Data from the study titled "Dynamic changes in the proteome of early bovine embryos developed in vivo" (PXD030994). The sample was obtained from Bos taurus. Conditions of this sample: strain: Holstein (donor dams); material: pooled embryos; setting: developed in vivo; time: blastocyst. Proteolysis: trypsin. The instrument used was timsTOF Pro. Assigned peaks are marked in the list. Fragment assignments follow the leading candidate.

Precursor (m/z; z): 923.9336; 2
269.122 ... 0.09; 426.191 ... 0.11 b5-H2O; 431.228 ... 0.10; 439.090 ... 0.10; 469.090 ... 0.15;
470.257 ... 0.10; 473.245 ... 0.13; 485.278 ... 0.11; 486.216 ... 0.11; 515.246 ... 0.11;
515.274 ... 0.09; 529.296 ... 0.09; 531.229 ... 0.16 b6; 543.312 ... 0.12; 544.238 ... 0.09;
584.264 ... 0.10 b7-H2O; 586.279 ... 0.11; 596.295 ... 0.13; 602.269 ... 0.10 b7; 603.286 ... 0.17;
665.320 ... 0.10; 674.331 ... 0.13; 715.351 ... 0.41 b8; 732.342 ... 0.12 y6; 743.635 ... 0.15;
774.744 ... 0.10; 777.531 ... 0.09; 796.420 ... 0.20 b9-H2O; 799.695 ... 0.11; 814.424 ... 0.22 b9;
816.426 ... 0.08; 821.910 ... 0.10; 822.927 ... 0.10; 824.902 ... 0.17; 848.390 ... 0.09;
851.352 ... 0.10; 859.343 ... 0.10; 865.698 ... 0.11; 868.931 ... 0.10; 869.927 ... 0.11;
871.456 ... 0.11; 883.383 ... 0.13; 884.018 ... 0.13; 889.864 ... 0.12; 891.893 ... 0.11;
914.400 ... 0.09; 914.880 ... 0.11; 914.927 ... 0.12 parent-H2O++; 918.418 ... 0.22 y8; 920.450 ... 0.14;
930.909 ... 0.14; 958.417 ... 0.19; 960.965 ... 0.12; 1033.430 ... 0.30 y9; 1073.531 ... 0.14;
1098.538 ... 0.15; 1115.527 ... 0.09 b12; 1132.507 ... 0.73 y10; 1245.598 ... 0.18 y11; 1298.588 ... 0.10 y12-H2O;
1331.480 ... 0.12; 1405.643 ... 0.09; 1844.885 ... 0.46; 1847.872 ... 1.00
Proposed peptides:
  AEATASALVDADADLEER - fairly confident
PTMs: none | Calculated monoisotopic mass: 1845.8592 Da | Error: -3.6 ppm | Taxon: Bos taurus | Observed mass: 1845.853 Da | Stretches of unproven order: A1-S6, A11-D12, A13-R18